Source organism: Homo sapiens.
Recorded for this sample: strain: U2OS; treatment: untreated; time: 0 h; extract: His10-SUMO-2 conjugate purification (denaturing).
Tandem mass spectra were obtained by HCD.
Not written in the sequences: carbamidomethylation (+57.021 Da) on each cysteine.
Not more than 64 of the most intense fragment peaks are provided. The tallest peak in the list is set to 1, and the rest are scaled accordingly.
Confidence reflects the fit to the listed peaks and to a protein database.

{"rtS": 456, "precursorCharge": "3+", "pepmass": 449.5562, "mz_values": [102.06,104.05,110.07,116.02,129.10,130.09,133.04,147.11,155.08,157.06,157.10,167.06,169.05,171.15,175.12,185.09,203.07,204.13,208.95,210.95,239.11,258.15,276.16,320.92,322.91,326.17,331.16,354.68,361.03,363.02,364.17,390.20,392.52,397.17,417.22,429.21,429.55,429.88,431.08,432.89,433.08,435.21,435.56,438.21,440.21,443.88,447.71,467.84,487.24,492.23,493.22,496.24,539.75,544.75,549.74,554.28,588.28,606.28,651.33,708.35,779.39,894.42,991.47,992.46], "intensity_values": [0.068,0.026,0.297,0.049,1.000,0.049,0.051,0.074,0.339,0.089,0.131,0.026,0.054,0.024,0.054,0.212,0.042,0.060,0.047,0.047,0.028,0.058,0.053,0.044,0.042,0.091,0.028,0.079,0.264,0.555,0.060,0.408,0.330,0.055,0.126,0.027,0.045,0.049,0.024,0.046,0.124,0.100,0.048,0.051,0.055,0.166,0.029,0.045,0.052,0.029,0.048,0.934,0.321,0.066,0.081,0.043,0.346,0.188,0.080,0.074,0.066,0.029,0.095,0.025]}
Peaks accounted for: imm. H = 110.07 | y(1) = 175.12 | y(6)(2+) = 326.17 | y(10)(3+) = 331.16 | y(7)(2+) = 354.68 | y(8)(2+) = 390.20 | y(12)(3+) = 392.52 | internal PSPD = 397.17 | y(4) = 417.22 | precursor-NH3(3+) = 443.88 | y(9)(2+) = 447.71 | y(10)-H2O(2+) = 487.24 | y(10)(2+) = 496.24 | y(11)(2+) = 539.75 | y(5) = 554.28 | y(12)(2+) = 588.28 | y(6) = 651.33 | y(7) = 708.35 | y(8) = 779.39 | y(9) = 894.42 | y(10) = 991.47
Peptide matches:
* [Carbamyl]-KPSPDAGPHGQGR (prob. 95%)
Elemental formula: C55H87N21O19
Theoretical neutral mass: 1345.6487 Da
Precursor error: -1.4 ppm
Matched intensity: 45%
Bond coverage: 10 of 12
From protein: Reticulocalbin-3 (RCN3, Q96D15)
Species: Homo sapiens